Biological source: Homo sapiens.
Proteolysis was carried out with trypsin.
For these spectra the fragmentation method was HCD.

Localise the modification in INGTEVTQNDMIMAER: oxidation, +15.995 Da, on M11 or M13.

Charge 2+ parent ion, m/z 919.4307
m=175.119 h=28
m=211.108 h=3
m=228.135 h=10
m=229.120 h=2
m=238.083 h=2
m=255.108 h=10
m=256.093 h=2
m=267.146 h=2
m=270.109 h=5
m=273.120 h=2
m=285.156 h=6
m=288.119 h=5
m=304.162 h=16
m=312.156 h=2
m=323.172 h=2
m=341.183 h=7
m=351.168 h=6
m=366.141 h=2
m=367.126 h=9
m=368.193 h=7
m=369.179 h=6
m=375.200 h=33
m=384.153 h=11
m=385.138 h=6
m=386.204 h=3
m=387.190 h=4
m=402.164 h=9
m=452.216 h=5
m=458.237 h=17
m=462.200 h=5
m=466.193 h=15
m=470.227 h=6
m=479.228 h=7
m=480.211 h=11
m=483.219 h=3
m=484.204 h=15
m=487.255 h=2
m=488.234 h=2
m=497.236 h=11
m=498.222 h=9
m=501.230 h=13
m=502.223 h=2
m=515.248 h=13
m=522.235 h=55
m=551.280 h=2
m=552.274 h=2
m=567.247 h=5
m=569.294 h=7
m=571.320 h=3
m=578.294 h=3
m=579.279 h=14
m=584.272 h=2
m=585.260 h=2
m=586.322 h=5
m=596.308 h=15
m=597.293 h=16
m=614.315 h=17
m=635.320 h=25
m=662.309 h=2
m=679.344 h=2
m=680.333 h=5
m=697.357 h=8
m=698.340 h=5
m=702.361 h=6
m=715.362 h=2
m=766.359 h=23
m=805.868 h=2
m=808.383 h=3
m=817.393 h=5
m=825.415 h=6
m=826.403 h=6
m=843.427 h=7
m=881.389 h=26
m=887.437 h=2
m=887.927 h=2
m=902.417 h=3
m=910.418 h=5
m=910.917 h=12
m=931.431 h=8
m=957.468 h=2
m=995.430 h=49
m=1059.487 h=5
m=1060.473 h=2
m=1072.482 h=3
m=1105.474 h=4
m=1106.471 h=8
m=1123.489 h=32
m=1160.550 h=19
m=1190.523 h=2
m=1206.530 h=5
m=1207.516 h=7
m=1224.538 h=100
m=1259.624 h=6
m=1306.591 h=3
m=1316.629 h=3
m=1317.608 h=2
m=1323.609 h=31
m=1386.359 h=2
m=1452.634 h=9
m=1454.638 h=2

Compatible with y4 at 522.235, y5 at 635.320 and b12 at 1316.629: M13. Not compatible: M11. M13 is the modified position, so the peptide reads INGTEVTQNDMIM[+15.9949]AER.

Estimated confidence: 0.99
Annotated peaks: y10 1224.538 | y4 522.235 | y8 995.430 | y3 375.200 | y9 1123.489 | y11 1323.609 | y1 175.119 | y7 881.389 | y5 635.320 | y6 766.359 | b6 614.315 | y4-CH4SO 458.237 | y2 304.162 | b6-NH3 597.293 | b6-H2O 596.308 | b5 515.248 | p-NH3++ 910.917 | b5-H2O 497.236 | b2 228.135 | internal-NGT-H2O 255.108 | y8++ 498.222 | internal-NGTE 402.164 | y9-NH3 1106.471 | y8-CH4SO 931.431 | b7-H2O 697.357 | b8 843.427 | b4-H2O 368.193 | y10-NH3 1207.516 | b8-H2O 825.415 | b4-NH3 369.179 | b3 285.156 | y6-CH4SO 702.361 | b8-NH3 826.403 | y7-CH4SO 817.393 | internal-GTE 288.119 | internal-GTE-H2O 270.109 | y9-CH4SO 1059.487 | a6 586.322 | b7-NH3 698.340 | p-H2O++ 910.418 | y10-H2O 1206.530 | y9-H2O 1105.474 | internal-GTEV 387.190 | b12 1316.629 | b4 386.204 | y11-NH3 1306.591 | b2-NH3 211.108 | y5-CH4SO 571.320 | y14++ 805.868 | y11++ 662.309 | b3-H2O 267.146 | internal-NGT 273.120 | b9 957.468 | b7 715.362 | internal-EV 229.120 | a5 487.255